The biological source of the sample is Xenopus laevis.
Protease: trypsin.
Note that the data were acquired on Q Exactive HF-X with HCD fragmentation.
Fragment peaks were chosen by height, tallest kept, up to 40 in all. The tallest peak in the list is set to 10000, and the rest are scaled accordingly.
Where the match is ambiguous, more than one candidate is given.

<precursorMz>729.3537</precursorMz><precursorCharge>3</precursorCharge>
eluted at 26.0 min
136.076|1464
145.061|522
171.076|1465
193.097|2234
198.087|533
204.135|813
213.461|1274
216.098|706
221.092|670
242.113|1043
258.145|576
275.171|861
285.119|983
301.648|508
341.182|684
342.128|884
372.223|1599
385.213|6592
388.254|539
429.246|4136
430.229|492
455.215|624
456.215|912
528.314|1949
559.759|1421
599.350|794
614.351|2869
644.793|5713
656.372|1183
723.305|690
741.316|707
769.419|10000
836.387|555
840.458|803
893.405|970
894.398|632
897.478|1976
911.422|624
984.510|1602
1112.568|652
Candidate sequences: {"GYP[+15.9949]GNSGPAGSLGASGAP[+15.9949]GAVGPAGK": "60%"}
Precursor neutral mass: 2185.039 Da
Peak identities:
136.076: imm. Y
145.061: int(SG)
171.076: int(P[+15.9949]G)
193.097: a2
198.087: int(AGS-H2O)
204.135: y2
216.098: int(AGS)
221.092: b2
242.113: int(SGP)
258.145: y3-NH3
275.171: y3
285.119: int(P[+15.9949]GN)
341.182: int(P[+15.9949]GAV)
372.223: y4
385.213: y9 2+
429.246: y5
528.314: y6
599.350: y7
656.372: y8
769.419: y9
840.458: y10
897.478: y11
984.510: y12
1112.568: y14